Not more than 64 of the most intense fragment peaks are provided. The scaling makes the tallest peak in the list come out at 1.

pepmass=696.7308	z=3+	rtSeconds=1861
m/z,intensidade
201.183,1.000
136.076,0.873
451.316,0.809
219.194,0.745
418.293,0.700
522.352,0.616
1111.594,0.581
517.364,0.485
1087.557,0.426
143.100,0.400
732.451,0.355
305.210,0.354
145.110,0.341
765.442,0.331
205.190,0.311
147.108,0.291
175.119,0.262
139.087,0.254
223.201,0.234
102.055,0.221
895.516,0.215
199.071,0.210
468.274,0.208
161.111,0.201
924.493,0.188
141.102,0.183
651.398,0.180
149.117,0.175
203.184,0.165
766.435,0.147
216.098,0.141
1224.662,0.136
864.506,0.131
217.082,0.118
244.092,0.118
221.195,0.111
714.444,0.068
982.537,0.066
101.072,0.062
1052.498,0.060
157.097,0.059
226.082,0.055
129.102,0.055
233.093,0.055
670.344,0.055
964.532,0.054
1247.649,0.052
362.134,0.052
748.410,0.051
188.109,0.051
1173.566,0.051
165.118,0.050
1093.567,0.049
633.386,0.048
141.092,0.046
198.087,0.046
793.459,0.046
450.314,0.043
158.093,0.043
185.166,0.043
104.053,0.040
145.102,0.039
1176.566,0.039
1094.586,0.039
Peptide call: [iTRAQ8plex]-IVSQYSELVNEAK[iTRAQ8plex] (near certain)
Modifications: an iTRAQ 8-plex tag on the N-terminus and an iTRAQ 8-plex tag on K13; Elemental formula: C79[13C]14H154N22[15N]2O29; Error: -0.9 ppm; Cleavages seen: 11 of 12; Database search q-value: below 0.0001
Matched peaks:
101.072,Imm-Q
102.055,Imm-E
136.076,Imm-Y
198.087,int(SQ-18)
199.071,int(SE-18)
216.098,int(SQ)
217.082,int(SE)
226.082,int(NE-18)
244.092,int(NE)
305.210,whole tag
418.293,b1
451.316,y1
517.364,b2
522.352,y2
633.386,y3-18
651.398,y3
670.344,y9-17^2
714.444,b4-18
732.451,b4
748.410,y4-17
765.442,y4
864.506,y5
895.516,b5
964.532,b6-18
982.537,b6
1093.567,b7-18
1111.594,b7
1224.662,b8

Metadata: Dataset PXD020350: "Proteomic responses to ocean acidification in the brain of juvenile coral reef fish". Sample organism: Acanthochromis polyacanthus. Experimental condition: material: whole brain; time: juvenile, 5 weeks old; extract: protein, tryptic peptides, SCX fractionated; mixed channels: control and elevated CO2 (short-term, long-term, inter-generational) for sensitive and tolerant parental phenotypes. Digestion protease: trypsin. Data acquired on Q Exactive HF.